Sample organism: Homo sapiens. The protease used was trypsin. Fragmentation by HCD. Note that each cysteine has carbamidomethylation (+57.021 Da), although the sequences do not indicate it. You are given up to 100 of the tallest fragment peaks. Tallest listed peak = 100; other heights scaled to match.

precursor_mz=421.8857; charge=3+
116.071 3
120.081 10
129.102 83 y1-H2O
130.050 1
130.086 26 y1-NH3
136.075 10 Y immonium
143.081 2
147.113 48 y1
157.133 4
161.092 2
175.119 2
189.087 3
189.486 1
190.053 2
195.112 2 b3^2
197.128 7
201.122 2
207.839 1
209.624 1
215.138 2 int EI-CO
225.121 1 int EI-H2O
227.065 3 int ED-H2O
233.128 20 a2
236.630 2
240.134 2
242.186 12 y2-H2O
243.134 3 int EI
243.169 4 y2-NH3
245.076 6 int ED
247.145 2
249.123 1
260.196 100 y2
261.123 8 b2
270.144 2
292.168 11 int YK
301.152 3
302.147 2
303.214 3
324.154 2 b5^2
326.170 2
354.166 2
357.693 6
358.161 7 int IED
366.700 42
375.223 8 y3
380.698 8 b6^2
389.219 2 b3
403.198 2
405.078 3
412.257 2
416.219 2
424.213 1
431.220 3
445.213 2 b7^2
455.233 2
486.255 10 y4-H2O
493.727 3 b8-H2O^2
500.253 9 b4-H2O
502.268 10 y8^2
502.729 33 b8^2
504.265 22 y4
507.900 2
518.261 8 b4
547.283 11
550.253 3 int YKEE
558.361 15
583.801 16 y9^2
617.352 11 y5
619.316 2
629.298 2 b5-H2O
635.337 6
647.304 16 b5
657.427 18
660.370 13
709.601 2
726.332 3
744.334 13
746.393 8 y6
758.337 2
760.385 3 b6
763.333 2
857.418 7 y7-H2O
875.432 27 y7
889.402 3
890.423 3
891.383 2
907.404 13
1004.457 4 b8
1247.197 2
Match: PYKEEIEDLK
Match probability: 99%
PTMs: none | Precursor error: -3.3 ppm | Explained intensity: 70% | Bond coverage: 9 of 9 | Protein match: Centromere-associated protein E (CENPE, Q02224) | Residues: 2452-2461 | Precursor neutral mass: 1262.635 Da